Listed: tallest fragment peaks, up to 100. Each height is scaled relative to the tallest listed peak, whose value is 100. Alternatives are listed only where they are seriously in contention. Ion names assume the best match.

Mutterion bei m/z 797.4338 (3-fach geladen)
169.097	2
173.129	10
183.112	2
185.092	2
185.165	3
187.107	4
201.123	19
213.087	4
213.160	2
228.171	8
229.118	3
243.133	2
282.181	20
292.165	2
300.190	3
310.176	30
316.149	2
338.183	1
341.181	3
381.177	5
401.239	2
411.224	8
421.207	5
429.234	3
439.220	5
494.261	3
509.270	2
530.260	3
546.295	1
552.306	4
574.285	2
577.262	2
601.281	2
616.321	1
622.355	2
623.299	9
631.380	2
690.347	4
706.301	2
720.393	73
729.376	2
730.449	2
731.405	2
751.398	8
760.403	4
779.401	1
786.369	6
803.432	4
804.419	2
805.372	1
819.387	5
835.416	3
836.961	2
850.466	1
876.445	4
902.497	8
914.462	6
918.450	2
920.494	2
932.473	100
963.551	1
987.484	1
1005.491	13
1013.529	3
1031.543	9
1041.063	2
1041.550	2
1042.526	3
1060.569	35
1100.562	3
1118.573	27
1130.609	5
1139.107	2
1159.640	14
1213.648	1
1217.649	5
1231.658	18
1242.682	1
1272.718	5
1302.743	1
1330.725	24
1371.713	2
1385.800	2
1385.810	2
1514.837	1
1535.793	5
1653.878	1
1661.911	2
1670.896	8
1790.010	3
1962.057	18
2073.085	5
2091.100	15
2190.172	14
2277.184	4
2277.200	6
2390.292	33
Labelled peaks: 310.176: y2 +YK; 439.220: y3 +E; 552.306: y4 +L; 720.393: y6 +PA; 835.416: y7 +D; 932.473: y8 +P; 1060.569: y9 +K; 1159.640: y10 +V; 1272.718: y11 +L; 1385.800: y12 +L; 1514.837: y13 +E; 1661.911: y14 +F; 1790.010: y15 +K; 1962.057: y17 +GD; 2091.100: y18 +E; 2190.172: y19 +V; 2277.200: y20 +S; 1139.107: y20(2+); 201.123: b2 +LS; 300.190: b3 +V; 429.234: b4 +E; 601.281: b6 +GD; 729.376: b7 +K; 876.445: b8 +F; 1005.491: b9 +E; 1118.573: b10 +L; 1231.658: b11 +L; 1330.725: b12 +V; 1670.896: b15 +KPD; 1041.063: b19(2+); 292.165: y2-H2O; 421.207: y3-H2O; 914.462: y8-H2O; 2073.085: y18-H2O; 183.112: b2-H2O; 282.181: b3-H2O; 411.224: b4-H2O; 987.484: b9-H2O; 1100.562: b10-H2O; 1213.648: b11-H2O; 1653.878: b15-NH3; 173.129: a2; 401.239: a4; 2390.292: prec; 169.097: internal-PA; 185.092: internal-PD-CO; 185.165: internal-LV-CO; 187.107: internal-SV; 213.087: internal-PD; 213.160: internal-LV; 228.171: internal-VK; 229.118: internal-VE; 243.133: internal-EL; 316.149: internal-SVE; 341.181: internal-KPD; 381.177: internal-PDPA; 494.261: internal-PDPAL; 574.285: internal-PALEY; 623.299: internal-PDPALE
Shortlist:
1. LSVEGDKFELLVKPDPALEYK [confident, 99%]
Modifications: none
Calculated mass: 2389.2781 Da
Precursor error: +0.6 ppm
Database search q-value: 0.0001
Species: Nitrososphaera viennensis
Precursor neutral mass: 2389.280 Da

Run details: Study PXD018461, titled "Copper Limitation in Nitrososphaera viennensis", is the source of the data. Sampled organism(s): Nitrososphaera viennensis EN76. The digesting enzyme was trypsin. Instrument: Q Exactive Plus. The peak lists were processed by MaxQuant, which moves fragments of known charge to their 1+ m/z.